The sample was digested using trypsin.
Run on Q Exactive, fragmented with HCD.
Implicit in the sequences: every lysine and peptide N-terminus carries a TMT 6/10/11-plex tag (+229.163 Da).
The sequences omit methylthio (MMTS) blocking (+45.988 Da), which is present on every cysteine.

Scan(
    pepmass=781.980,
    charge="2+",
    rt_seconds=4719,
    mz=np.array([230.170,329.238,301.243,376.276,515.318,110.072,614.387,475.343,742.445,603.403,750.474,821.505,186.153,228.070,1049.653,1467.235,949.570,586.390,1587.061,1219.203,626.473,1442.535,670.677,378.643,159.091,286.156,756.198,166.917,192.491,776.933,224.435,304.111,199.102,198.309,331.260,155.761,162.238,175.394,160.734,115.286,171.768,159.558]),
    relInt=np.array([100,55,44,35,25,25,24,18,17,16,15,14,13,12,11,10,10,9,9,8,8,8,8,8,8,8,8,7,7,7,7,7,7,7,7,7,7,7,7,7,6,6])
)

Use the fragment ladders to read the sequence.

The precursor ion (m/z 781.980, charge 2+) has a neutral mass of 1561.945 Da.

y series, read from the C-terminus, starting from water plus a proton (19.018):
y1 376.276: +357.258 = K(+229.16)
y2 475.343: +99.067 = V
y3 603.403: +128.060 = Q
y4 750.474: +147.071 = F
y5 821.505: +71.031 = A
y6 949.570: +128.065 = Q
Intact peptide (MH+) less the final y ion: 613.38 = unidentified residues

b ladder, read from the N-terminal end, beginning with a proton (1.007):
b1 329.238: +328.231 = V with the terminal +229.16
b2 515.318: +186.080 = W
b3 614.387: +99.069 = V
b4 742.445: +128.058 = Q

The matched peptide is VWVQAFQVK, calculated mass 1561.939 Da.

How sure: almost certain
Annotated peaks:
- 159.091: immonium W
- 230.170: intact tag
- 286.156: internal WV
- 301.243: a1
- 329.238: b1
- 376.276: y1
- 475.343: y2
- 515.318: b2
- 586.390: a3
- 603.403: y3
- 614.387: b3
- 742.445: b4
- 750.474: y4
- 821.505: y5
- 949.570: y6